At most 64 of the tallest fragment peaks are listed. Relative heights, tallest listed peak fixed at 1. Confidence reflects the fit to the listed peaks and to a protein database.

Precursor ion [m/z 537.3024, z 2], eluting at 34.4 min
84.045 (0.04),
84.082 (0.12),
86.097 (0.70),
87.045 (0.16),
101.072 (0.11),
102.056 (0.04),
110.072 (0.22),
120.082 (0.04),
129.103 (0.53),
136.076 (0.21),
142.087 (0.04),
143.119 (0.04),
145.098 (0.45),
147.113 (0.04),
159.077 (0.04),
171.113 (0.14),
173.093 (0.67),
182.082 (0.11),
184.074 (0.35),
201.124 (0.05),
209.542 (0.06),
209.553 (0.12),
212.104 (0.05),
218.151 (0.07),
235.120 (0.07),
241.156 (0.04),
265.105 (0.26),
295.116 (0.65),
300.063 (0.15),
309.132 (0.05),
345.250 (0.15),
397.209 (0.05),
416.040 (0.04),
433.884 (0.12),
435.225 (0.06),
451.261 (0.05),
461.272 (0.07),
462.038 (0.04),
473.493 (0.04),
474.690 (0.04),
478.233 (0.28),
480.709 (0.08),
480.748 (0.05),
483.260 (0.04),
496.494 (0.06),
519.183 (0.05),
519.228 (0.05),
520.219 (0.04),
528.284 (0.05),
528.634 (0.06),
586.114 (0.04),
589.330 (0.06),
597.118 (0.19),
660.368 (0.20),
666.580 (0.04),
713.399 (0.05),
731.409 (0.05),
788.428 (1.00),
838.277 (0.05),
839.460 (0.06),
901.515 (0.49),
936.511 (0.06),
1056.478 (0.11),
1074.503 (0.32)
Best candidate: TALGAAQATAKA
How sure: confident, 99%
Calculated mass: 1072.5877 Da; Explained intensity: 43%; Bond coverage: 7 of 11; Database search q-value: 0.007; Protein match: Prefoldin subunit 5 (PFDN5, Q99471); Protein positions: 143-154; Order not fixed by the main ion series: T1-A2, A8-A10, K11-A12
Fragment assignments: 84.045 is Imm-Q-NH3, 84.082 is Imm-K-NH3, 86.097 is Imm-L/I, 101.072 is Imm-Q, 145.098 is a2+, 173.093 is b2+, 201.124 is y2-NH3+, 218.151 is y2+, 451.261 is y10++, 461.272 is y5+, 589.330 is y6+, 660.368 is y7+, 713.399 is y8-H2O+, 731.409 is y8+, 788.428 is y9+, 901.515 is y10+

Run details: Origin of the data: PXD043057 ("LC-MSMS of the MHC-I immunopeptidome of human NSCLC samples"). Sample organism: Homo sapiens. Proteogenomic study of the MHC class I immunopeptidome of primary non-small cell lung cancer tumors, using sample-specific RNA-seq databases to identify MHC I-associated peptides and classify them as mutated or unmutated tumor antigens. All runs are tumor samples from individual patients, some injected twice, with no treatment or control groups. Experimental condition: material: lung tumor tissue; clinical group: non-small cell lung carcinoma; extract: MHC class I immunoprecipitation (W6/32), eluted peptides. Peptides analyzed as is, no protease digest. The mass spectrometer used for acquisition was orbitrap.